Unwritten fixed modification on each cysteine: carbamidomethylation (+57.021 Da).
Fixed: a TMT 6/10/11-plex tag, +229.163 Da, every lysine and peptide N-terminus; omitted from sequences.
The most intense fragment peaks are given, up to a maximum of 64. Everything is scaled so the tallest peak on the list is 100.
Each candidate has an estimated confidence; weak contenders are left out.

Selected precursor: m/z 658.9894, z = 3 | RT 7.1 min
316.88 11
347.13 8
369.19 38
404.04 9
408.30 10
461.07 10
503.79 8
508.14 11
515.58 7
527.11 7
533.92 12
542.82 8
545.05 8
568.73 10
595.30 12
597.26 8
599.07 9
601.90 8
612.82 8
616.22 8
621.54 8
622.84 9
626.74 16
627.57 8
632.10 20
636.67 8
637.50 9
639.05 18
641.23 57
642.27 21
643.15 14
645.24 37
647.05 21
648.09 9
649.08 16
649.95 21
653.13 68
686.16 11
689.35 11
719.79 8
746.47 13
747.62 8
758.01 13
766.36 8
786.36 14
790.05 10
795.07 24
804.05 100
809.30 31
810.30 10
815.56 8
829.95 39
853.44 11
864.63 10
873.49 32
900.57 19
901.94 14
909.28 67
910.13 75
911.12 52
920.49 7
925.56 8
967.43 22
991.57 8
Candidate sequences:
  SSGGGGGGSSAGGSGNSRPPR: very strong
PTMs: only the fixed ones
Chemical formula: C73[13C]4H128N29[15N]O31
Calculated mass: 1973.9466 Da
Share of listed intensity explained: 35%
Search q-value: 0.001
Protein's organism: Homo sapiens
Termini: one end was not made by the enzyme
Peaks accounted for:
mz,ion
804.05,b18²⁺
653.13,p-H2O³⁺
829.95,y20²⁺
369.19,y3
795.07,b18-H2O²⁺
632.10,b6
786.36,y19²⁺
746.47,b8
758.01,y18²⁺
595.30,y5-NH3
689.35,b7
853.44,y8-NH3
461.07,b3 or b10²⁺
404.04,b2
766.36,y7-NH3
991.57,b11
616.22,b15-H2O²⁺
747.62,b8 M+1
920.49,b10

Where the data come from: Organism(s): Homo sapiens. Recorded for this sample: fraction: 5. The enzyme used for digestion was trypsin. The measurements used Orbitrap Fusion Lumos as the mass spectrometer and CID for fragmentation. Expect fragment mass errors of up to 0.5 m/z.